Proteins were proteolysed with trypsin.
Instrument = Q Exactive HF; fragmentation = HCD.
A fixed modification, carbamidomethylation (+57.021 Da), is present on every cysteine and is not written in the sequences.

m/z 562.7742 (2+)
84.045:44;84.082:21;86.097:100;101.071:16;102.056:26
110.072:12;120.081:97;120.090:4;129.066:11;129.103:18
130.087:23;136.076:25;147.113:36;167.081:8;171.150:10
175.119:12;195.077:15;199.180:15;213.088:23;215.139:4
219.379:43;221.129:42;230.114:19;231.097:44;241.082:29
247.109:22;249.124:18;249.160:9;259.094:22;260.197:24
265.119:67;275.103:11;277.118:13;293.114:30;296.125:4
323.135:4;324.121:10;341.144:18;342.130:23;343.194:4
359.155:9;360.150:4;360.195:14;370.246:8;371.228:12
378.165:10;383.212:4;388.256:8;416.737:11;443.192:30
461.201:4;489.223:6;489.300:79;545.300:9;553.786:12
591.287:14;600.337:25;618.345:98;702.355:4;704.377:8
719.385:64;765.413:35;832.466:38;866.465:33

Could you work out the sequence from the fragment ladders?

The neutral mass calculated from the precursor m/z 562.7742 and charge 2+ is 1123.534 Da.

y ladder from the C-terminus, baseline water + proton = 19.018:
y1 147.113: +128.095 = K
y2 260.197: +113.084 = L/I
y3 388.256: +128.059 = Q
y4 489.300: +101.044 = T
y5 618.345: +129.045 = E
y6 765.413: +147.068 = F
y7 866.465: +101.052 = T
Whole peptide (MH+) minus the last y ion: 258.08 = tentatively E + E

That gives [258.08 Da]TFETQLK; these steps do not settle the rest. Any L could be I.

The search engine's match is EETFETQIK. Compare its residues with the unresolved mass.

258.08 = EE (calculated 258.085)
Calculated mass 1123.540 Da; observed 1123.534 Da.

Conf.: 90%
Identified fragments:
86.097	Imm-L/I
618.345	y5
120.081	Imm-F
489.300	y4
231.097	a2
84.045	Imm-E-H2O
221.129	int TF-CO
147.113	y1
765.413	y6
866.465	y7
241.082	b2-H2O
102.056	a1
600.337	y5-H2O
260.197	y2
342.130	b3-H2O
130.087	y1-NH3
259.094	b2
84.082	Imm-K-NH3
230.114	int TQ
129.103	y1-H2O
249.124	int TF
341.144	int ETQ-H2O
101.071	Imm-Q
277.118	int FE
371.228	y3-NH3
378.165	int ETF
359.155	int ETQ
370.246	y3-H2O
388.256	y3
383.212	y6++